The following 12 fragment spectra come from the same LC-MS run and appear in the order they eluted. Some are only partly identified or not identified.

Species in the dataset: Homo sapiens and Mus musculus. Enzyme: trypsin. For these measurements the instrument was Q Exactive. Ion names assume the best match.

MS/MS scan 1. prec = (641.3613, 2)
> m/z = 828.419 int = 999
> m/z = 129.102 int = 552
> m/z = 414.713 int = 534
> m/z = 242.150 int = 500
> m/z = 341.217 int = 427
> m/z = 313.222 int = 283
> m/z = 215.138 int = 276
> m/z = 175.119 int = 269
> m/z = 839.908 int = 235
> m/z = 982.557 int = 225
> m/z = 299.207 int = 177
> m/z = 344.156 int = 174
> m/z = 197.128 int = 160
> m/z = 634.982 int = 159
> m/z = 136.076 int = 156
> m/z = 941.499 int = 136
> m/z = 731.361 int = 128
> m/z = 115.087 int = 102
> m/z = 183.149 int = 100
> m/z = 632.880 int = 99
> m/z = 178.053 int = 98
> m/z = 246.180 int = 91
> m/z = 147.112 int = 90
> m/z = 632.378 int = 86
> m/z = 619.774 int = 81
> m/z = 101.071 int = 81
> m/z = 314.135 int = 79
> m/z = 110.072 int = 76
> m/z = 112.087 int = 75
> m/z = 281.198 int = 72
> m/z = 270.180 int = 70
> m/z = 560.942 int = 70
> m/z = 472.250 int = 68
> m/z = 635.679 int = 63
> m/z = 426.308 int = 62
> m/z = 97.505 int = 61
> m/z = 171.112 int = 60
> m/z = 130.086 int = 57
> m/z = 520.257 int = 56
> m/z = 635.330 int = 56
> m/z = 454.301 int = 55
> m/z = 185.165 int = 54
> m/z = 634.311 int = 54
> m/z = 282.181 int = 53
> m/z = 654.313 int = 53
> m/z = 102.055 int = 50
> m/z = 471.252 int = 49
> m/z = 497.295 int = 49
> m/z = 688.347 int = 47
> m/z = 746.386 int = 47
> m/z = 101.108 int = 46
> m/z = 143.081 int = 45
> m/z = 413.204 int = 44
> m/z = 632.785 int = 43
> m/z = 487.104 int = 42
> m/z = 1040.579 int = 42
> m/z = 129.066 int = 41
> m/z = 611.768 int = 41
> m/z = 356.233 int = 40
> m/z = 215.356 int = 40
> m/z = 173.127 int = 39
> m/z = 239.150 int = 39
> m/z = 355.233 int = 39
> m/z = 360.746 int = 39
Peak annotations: y1 +R 175.119, y5 634.311, y6 +P 731.361, y7 +P 828.419, y7²⁺ 414.713, y8 +I 941.499, y8²⁺ 471.252, y9 +V 1040.579, b2 +AG 129.066, b3 +L 242.150, b4 +V 341.217, b5 +I 454.301, a2 101.071, a4 313.222, a5 426.308, internal GL 171.112, internal GLV 270.180, imm K 101.108, imm E 102.055, imm R-NH3 112.087
Proposed peptide: AGLVIPPEKSDR
Chance of being right: 0.99
Mods: none
Chemical formula: C56H96N16O18

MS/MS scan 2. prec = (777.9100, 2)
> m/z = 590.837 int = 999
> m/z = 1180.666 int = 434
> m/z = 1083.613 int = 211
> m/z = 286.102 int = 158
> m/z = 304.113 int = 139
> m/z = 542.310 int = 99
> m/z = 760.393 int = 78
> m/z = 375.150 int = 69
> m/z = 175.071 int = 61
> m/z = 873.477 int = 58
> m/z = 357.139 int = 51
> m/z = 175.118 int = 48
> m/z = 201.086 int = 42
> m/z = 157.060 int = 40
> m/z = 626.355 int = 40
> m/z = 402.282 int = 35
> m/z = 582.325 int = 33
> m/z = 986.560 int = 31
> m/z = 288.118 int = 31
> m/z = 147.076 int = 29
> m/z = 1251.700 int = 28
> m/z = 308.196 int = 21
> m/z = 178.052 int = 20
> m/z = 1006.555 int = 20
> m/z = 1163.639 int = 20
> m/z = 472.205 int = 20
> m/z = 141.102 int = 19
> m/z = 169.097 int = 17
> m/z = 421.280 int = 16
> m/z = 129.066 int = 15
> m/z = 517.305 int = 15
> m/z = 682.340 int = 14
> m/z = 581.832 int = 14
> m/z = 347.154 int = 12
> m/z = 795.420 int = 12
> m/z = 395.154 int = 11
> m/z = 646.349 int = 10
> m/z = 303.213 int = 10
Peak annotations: y1 +R 175.118, y3 +C(cam)H 472.205, y5 +IP 682.340, b6 760.393, b7 +I 873.477, b8 +I 986.560, b9 +P 1083.613, b9²⁺ 542.310
Proposed peptide: IIM(ox)KEEIIPC(cam)HR
Chance of being right: 0.90
Mods: oxidation on M3 and carbamidomethylation on C10
Chemical formula: C67H115N19O19S2

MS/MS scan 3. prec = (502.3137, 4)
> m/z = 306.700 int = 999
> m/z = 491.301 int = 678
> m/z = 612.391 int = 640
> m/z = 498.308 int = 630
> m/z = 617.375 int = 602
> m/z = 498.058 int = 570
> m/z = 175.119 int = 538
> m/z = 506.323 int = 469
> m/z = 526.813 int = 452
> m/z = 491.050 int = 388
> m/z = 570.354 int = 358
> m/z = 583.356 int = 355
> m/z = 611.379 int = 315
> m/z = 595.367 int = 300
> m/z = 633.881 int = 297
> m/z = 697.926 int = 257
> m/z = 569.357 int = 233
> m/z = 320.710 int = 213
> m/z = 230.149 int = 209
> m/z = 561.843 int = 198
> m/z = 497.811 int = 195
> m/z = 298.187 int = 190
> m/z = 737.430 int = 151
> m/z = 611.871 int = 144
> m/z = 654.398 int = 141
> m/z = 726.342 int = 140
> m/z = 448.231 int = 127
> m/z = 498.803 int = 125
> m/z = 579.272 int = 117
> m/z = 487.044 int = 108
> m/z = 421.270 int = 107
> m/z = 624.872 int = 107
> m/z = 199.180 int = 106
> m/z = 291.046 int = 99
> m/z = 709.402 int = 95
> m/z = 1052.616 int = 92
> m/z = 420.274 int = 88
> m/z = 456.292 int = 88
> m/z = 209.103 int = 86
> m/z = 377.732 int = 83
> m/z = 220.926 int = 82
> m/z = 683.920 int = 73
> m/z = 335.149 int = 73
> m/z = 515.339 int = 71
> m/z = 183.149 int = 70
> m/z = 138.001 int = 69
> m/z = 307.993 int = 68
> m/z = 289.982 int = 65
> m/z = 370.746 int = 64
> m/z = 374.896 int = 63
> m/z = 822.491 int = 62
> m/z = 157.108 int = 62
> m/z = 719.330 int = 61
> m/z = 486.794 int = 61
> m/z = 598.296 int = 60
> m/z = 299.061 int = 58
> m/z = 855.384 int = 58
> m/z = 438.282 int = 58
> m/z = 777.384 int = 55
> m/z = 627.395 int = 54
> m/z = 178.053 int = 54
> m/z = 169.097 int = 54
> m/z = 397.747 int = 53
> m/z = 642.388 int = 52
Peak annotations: y1 +R 175.119, y4 +RAL 515.339, y5 +P 612.391, y5²⁺ 306.700, y12³⁺ 456.292, b13²⁺ 697.926, b17³⁺ 611.379, y1-H2O 157.108, y4-NH3 498.308, y5-NH3 595.367, y5-NH3²⁺ 298.187, y9-NH3 1052.616, y9-NH3²⁺ 526.813, y10-NH3²⁺ 583.356, precursor-H2O⁴⁺ 497.811, precursor-NH3⁴⁺ 498.058, internal PRAL 438.282
Proposed peptide: VMLPKAALLVTTRPRALR
Chance of being right: 0.70

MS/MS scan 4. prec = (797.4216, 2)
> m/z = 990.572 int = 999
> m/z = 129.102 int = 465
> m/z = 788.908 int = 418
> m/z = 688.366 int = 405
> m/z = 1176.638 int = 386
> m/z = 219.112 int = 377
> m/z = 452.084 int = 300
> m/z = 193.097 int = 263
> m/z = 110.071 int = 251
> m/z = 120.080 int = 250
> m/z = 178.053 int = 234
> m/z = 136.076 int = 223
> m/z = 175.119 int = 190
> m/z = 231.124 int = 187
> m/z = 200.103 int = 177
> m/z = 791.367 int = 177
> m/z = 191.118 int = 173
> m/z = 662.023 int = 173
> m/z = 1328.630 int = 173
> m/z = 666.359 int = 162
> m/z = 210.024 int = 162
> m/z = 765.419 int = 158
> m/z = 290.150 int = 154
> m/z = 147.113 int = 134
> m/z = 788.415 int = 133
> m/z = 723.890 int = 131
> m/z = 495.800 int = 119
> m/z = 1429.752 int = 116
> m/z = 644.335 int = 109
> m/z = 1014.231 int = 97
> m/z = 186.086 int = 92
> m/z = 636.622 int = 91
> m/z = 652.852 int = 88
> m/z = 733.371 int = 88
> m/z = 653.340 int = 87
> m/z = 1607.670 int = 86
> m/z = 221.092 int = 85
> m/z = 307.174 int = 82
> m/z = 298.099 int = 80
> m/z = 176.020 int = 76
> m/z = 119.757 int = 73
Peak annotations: y1 +R 175.119, y5 666.359, y6 +V 765.419, y8 +PK 990.572, y10 +GE 1176.638, y11²⁺ +Q 652.852, y12²⁺ +A 688.366, y13²⁺ +A 723.890, b2 +FA 219.112, b3 +A 290.150, y11-NH3²⁺ 644.335, y13-NH3 1429.752, a2 191.118, precursor-H2O²⁺ 788.415, precursor-NH3²⁺ 788.908, internal QG 186.086, internal AQ 200.103, imm F 120.080, imm Y 136.076
Proposed peptide: FAAQGEPKVYNTLR
Chance of being right: 0.99
Mods: none
Chemical formula: C72H112N20O21

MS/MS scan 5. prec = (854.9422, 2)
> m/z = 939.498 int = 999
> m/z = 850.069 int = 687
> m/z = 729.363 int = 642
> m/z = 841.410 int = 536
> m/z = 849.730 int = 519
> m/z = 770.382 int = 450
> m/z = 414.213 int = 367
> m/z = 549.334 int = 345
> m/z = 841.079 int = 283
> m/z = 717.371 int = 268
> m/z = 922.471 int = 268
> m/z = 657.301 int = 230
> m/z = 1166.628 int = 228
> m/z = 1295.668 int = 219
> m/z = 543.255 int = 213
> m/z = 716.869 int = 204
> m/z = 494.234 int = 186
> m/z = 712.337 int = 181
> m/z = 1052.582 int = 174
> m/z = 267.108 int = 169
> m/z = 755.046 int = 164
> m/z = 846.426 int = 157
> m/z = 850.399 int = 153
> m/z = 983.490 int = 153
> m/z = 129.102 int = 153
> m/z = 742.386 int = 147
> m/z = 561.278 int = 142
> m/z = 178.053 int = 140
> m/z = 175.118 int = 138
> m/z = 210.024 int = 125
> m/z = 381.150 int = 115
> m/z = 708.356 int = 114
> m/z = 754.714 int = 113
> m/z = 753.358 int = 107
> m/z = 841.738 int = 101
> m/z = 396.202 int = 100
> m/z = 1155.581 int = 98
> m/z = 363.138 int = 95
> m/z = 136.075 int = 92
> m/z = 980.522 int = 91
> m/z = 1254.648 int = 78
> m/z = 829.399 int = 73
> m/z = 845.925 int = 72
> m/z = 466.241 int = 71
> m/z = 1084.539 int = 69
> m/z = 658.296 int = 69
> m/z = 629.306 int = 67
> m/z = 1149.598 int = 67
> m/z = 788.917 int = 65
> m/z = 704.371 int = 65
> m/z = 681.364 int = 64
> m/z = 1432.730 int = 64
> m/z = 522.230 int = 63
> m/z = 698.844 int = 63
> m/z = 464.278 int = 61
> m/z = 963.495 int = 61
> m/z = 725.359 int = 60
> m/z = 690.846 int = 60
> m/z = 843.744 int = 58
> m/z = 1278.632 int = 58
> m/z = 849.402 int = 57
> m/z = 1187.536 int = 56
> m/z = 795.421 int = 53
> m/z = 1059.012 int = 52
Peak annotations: y6 729.363, y8 +PI 939.498, y9 +L 1052.582, y10 +N 1166.628, y11 +E 1295.668, y12 +H 1432.730, y12²⁺ 716.869, b3 +YLH 414.213, b4 +E 543.255, b5 +N 657.301, b6 +L 770.382, b8 +PI 980.522, b11²⁺ +PQR 681.364, b13²⁺ +NT 788.917, y6-NH3 712.337, y8-NH3 922.471, y10-NH3 1149.598, y11-NH3 1278.632, y12-NH3²⁺ 708.356, b3-H2O 396.202, b6-NH3 753.358, b7-NH3 850.399, b8-NH3 963.495, a5 629.306, a6 742.386, precursor-NH3²⁺ 846.426, internal HE 267.108, internal HEN-H2O 363.138, internal HEN 381.150, internal LHEN 494.234, imm Y 136.075, y12²⁺ M+1 717.371
Proposed peptide: YLHENLPIPQRNTN
Chance of being right: 0.99
Mods: none
Chemical formula: C75H117N23O23

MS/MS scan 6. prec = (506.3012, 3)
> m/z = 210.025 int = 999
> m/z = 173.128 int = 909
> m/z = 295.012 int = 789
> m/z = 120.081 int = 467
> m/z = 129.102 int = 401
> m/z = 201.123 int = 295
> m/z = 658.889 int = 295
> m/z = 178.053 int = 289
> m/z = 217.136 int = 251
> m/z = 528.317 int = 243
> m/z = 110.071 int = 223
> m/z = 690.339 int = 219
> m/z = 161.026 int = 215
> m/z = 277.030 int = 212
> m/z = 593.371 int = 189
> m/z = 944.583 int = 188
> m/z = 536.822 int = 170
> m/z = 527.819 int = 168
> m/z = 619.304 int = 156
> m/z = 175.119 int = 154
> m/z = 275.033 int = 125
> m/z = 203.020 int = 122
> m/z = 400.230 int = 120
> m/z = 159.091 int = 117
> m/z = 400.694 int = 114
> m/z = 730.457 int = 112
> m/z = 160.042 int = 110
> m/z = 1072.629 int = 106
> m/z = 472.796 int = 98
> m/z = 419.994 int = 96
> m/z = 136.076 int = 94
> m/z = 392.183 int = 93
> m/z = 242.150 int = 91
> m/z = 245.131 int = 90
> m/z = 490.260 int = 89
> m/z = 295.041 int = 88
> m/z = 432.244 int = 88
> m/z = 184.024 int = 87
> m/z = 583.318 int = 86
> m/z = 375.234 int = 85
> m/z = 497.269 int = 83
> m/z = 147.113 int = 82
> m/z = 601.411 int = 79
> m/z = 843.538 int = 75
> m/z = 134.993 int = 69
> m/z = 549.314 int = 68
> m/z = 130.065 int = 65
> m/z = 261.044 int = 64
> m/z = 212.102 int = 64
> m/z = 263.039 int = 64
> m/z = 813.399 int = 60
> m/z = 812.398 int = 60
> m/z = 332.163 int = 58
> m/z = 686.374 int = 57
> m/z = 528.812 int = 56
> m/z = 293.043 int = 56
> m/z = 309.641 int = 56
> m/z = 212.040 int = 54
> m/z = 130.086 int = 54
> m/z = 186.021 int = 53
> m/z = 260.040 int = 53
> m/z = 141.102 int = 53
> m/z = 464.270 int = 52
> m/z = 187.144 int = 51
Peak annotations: y1 +K 147.113, y5 601.411, y6 +E 730.457, y7 +L 843.538, y8 +T 944.583, y8²⁺ 472.796, y9 +Q 1072.629, y9²⁺ 536.822, y10²⁺ +I 593.371, y11²⁺ +M 658.889, b2 +SL 201.123, b3 +M 332.163, y1-H2O 129.102, y1-NH3 130.086, y9-H2O²⁺ 527.819, y9-NH3²⁺ 528.317, a2 173.128
Proposed peptide: SLMIQTLEAVKRK
Chance of being right: 0.99
Mods: none
Chemical formula: C66H121N19O19S

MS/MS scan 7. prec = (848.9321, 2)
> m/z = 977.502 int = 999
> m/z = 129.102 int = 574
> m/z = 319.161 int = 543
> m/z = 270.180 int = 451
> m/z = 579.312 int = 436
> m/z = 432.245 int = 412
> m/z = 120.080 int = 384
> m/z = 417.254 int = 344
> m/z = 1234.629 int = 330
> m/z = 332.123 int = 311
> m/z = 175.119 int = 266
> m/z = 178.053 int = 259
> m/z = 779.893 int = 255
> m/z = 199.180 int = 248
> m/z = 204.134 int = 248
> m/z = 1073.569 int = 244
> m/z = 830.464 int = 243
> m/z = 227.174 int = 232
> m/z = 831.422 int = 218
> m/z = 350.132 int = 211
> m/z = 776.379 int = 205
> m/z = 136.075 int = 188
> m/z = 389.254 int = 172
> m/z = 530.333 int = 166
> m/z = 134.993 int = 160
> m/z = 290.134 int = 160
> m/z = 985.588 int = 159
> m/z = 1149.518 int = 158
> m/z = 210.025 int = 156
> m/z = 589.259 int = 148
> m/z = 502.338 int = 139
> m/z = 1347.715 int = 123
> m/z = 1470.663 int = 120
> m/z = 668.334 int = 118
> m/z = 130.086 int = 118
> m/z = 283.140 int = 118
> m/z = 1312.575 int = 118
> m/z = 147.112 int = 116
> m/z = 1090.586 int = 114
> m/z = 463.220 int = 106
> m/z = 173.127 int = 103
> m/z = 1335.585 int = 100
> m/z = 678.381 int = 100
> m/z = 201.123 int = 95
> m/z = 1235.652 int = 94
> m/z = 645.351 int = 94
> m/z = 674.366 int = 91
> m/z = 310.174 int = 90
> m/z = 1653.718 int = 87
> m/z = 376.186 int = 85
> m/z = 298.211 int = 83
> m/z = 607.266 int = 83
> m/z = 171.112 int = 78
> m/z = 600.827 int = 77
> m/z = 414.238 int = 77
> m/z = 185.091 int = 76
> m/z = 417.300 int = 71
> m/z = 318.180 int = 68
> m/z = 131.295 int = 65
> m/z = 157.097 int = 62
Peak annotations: y1 +K 147.112, y2 +Y 310.174, y9 977.502, y10 +I 1090.586, y12 +GS 1234.629, y13 +L 1347.715, y13²⁺ 674.366, b3 +DSF 350.132, b4 +L 463.220, b6 +GS 607.266, y1-H2O 129.102, y1-NH3 130.086, y10-NH3 1073.569, b3-H2O 332.123, b6-H2O 589.259, internal FLG 318.180, imm F 120.080, imm Y 136.075
Proposed peptide: DSFLGSIPGKNAAEYK
Chance of being right: 0.90
Mods: none
Chemical formula: C76H117N19O25
Probably mixed in: LIASYC(cam)NVGDIEGASK/2 at m/z 848.91, with b2 227.174, b3 298.211, y8 776.379, y11 1149.518, y12 1312.575

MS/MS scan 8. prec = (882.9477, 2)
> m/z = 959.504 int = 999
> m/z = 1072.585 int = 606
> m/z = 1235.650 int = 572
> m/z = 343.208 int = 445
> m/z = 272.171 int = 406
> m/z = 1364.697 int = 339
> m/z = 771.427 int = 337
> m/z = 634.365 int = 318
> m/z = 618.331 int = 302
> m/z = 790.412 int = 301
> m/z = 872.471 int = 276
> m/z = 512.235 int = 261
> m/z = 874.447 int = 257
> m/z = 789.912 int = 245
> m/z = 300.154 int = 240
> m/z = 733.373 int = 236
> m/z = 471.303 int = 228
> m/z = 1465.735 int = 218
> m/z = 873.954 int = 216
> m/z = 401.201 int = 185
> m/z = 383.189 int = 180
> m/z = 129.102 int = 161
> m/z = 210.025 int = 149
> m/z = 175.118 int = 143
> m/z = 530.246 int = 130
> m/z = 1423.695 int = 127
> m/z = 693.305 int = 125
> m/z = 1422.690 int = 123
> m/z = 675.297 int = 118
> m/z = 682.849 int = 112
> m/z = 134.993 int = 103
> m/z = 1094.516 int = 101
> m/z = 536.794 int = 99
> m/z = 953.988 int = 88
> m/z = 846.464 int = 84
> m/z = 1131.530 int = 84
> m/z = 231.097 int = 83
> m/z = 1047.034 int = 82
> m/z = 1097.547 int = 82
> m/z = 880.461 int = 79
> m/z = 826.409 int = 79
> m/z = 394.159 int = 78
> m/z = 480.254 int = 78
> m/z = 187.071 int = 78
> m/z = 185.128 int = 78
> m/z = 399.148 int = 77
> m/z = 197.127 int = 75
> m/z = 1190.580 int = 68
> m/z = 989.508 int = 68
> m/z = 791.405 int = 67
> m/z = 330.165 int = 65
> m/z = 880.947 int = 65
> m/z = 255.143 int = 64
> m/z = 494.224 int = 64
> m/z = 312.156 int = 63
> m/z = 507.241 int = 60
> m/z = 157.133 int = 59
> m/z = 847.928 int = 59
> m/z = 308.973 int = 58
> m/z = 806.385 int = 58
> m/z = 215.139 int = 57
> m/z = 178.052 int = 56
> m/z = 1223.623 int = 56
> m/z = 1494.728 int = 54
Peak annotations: y1 +R 175.118, y2 +P 272.171, y3 +A 343.208, y4 +K 471.303, y5 +Y 634.365, y6 +H 771.427, y7 +T 872.471, y8 +S 959.504, y8²⁺ 480.254, y9 +L 1072.585, y9²⁺ 536.794, y10 +Y 1235.650, y10²⁺ 618.331, y11 +E 1364.697, y11²⁺ 682.849, y12 +T 1465.735, y12²⁺ 733.373, y13²⁺ +L 789.912, b2 +AD 187.071, b3 +L 300.154, b4 +T 401.201, b5 +E 530.246, b6 +Y 693.305, b7 +L 806.385, b10 +STH 1131.530, b12 +YK 1422.690, y2-NH3 255.143, b4-H2O 383.189, b5-H2O 512.235, b6-H2O 675.297, internal LT-H2O 197.127, internal LT 215.139, internal TE 231.097, internal DLT-H2O 312.156, internal DLT 330.165, internal TEY 394.159, internal LTEY 507.241, y13²⁺ M+1 790.412, b12 M+1 1423.695
Proposed peptide: ADLTEYLSTHYKAPR
Chance of being right: 0.99
Mods: none
Chemical formula: C79H121N21O25

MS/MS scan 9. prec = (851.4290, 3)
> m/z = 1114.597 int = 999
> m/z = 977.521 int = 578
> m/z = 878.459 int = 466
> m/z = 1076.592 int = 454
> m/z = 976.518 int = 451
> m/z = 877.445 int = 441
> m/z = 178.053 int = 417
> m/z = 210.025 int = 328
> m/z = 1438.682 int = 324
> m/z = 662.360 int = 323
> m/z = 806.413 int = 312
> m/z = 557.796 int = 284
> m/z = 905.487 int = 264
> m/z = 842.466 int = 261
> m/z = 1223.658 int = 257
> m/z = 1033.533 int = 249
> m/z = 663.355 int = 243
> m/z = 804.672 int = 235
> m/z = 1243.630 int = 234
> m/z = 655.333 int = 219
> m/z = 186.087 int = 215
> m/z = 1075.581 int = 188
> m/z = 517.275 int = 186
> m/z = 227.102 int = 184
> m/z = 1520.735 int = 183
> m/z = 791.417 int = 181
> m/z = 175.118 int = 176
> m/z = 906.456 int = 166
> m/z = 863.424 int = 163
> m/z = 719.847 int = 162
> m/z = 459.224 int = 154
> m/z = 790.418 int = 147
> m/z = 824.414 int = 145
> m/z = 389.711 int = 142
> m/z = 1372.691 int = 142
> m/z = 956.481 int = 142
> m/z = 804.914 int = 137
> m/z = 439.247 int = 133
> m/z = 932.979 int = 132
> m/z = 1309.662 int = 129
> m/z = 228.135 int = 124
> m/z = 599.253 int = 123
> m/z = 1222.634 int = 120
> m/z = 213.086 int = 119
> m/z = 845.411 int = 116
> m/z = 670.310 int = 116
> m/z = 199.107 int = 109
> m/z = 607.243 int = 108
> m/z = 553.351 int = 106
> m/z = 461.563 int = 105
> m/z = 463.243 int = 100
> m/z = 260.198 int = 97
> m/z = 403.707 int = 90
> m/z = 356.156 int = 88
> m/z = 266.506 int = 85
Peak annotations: y2 +LK 260.198, y10 1114.597, y10²⁺ 557.796, y11 +E 1243.630, y12 +E 1372.691, y14²⁺ +QF 824.414, b7 806.413, b7²⁺ 403.707, b8 +V 905.487, b9 +Q 1033.533, b9²⁺ 517.275, b11 +FE 1309.662, b11²⁺ 655.333, b12 +E 1438.682, b12²⁺ 719.847
Proposed peptide: RKTGEAYVQFEEPEMANQALLK
Chance of being right: 0.90
Mods: none
Chemical formula: C112H178N30O36S

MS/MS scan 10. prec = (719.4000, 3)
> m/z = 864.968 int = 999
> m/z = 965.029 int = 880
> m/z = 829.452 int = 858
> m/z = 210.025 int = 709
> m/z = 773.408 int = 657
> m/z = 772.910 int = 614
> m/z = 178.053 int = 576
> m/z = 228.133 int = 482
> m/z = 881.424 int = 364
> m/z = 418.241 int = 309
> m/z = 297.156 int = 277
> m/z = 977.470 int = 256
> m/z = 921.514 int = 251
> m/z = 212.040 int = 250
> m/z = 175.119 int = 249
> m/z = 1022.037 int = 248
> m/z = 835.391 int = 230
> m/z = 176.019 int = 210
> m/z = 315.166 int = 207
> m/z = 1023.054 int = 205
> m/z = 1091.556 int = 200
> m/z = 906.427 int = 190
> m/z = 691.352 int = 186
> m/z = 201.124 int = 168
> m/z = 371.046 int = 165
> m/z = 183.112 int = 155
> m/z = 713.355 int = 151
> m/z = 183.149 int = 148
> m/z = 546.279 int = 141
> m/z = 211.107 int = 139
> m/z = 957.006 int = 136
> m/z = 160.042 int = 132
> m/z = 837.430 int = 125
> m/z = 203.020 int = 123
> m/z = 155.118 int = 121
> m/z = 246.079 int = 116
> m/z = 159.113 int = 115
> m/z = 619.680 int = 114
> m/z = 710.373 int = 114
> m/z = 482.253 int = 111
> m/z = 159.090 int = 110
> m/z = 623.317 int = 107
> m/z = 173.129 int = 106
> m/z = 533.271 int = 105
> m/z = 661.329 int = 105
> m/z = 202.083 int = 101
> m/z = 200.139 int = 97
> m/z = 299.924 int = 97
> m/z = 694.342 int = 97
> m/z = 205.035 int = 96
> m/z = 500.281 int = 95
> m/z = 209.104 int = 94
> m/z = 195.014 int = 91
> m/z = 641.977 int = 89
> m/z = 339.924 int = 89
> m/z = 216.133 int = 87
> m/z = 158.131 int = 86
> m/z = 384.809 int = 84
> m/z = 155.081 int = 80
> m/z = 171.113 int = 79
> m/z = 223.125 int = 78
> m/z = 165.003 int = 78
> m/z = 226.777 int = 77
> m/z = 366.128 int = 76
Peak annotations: y1 +R 175.119, y4 +SVG 418.241, y5 +D 533.271, y6 +Q 661.329, y8 +SS 835.391, y9 +A 906.427, y10 +A 977.470, y15²⁺ 772.910, y16²⁺ +I 829.452, y17²⁺ +A 864.968, y18²⁺ +L 921.514, y19²⁺ +S 965.029, b2 +LN 228.133, b3 +S 315.166, b2-NH3 211.107, b3-H2O 297.156, a2 200.139, internal IG 171.113, internal SL-CO 173.129, internal SL-H2O 183.112, internal SL 201.124, internal NS 202.083, y15²⁺ M+1 773.408
Proposed peptide: LNSLAIGLRQIAASSQDSVGR
Chance of being right: 0.99
Mods: none
Chemical formula: C90H158N30O31

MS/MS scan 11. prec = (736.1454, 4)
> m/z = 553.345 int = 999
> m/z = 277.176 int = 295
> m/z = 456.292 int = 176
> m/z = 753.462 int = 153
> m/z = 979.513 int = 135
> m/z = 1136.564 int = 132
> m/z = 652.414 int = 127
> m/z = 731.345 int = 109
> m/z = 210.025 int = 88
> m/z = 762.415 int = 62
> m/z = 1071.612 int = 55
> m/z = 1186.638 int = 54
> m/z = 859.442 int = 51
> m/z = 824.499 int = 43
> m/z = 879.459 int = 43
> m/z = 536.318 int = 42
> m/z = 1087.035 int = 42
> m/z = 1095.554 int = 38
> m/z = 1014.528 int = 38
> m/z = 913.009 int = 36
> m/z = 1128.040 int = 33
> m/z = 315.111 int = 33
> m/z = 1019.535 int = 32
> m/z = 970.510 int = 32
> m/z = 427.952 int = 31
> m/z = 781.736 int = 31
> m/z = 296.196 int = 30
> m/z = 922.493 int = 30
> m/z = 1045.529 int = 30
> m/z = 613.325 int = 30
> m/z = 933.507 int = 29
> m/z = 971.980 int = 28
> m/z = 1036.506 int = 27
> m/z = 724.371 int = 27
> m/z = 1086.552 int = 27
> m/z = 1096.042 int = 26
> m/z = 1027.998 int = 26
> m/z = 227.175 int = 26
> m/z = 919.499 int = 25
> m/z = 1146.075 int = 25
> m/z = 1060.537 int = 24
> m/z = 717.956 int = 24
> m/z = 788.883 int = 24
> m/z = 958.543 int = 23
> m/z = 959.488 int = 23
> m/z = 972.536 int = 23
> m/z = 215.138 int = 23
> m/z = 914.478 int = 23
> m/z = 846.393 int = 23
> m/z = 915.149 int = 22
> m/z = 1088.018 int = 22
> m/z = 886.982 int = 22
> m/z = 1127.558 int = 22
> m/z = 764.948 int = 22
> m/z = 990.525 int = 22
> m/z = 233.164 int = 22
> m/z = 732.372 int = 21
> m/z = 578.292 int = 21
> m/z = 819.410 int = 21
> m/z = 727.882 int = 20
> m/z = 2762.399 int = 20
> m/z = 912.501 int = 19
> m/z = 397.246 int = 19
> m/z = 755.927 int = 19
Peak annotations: y4 456.292, y5 +P 553.345, y5²⁺ 277.176, y6 +V 652.414, y7 +T 753.462, y8 +A 824.499, y24³⁺ 914.478, b6 762.415, b8 +PV 958.543, b9 +I 1071.612, b9²⁺ 536.318, b10 +D 1186.638, b13²⁺ +KTL 764.948, b17²⁺ 979.513, b3-H2O 296.196, b13-H2O²⁺ 755.927, b17-H2O²⁺ 970.510, b20-H2O²⁺ 1136.564, internal TL 215.138
Proposed peptide: VTLEYRPVIDKTLNEADC(cam)ATVPPAIR
Chance of being right: 0.90
Mods: carbamidomethylation on C18
Chemical formula: C129H213N35O41S

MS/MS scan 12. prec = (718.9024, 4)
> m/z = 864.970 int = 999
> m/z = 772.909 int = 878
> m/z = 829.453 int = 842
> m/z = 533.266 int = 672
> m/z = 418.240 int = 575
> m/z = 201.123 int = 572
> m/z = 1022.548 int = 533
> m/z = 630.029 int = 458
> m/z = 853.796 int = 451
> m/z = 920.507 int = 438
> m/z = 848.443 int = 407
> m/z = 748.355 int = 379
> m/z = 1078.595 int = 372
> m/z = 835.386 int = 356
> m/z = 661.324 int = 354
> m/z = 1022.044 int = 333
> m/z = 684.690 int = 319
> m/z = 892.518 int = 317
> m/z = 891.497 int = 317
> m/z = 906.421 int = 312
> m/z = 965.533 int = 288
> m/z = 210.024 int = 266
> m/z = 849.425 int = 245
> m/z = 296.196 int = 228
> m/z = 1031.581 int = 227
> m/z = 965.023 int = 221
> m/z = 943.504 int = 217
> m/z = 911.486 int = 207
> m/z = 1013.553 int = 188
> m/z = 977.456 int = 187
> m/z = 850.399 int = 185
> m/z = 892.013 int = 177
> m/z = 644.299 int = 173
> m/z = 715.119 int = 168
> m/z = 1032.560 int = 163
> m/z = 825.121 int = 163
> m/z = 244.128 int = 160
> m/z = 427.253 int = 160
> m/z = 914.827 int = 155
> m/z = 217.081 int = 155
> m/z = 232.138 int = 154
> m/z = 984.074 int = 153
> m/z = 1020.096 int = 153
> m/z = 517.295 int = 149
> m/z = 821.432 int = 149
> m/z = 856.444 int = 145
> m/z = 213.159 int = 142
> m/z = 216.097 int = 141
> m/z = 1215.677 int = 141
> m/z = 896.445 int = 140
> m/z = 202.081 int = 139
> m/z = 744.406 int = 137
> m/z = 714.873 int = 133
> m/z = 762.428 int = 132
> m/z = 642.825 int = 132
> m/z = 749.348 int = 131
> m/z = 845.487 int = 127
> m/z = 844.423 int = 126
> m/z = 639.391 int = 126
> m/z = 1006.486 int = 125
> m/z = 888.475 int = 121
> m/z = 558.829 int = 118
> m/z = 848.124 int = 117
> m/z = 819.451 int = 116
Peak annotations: y2 +GR 232.138, y4 +SV 418.240, y5 +D 533.266, y6 +Q 661.324, y7 +S 748.355, y8 +S 835.386, y9 +A 906.421, y10 +A 977.456, y14²⁺ 744.406, y15²⁺ +G 772.909, y16²⁺ +I 829.453, y17²⁺ +A 864.970, y19²⁺ +SL 965.023, y20²⁺ +N 1022.044, y21²⁺ +L 1078.595, y25³⁺ 853.796, y26³⁺ +L 891.497, y27³⁺ +S 920.507, b2 +LS 201.123, b10 1031.581, b12 +LA 1215.677, b17²⁺ 892.013, b19²⁺ +IA 984.074, b25³⁺ 848.124, y6-NH3 644.299, y17-NH3²⁺ 856.444, b3-H2O 296.196, b10-H2O 1013.553, internal NS 202.081, internal SQ 216.097, internal SVG 244.128, b17²⁺ M+1 892.518, y20²⁺ M+1 1022.548
Proposed peptide: LSLSTSKLNSLAIGLRQIAASSQDSVGR
Chance of being right: 0.99
Mods: none
Chemical formula: C121H214N38O42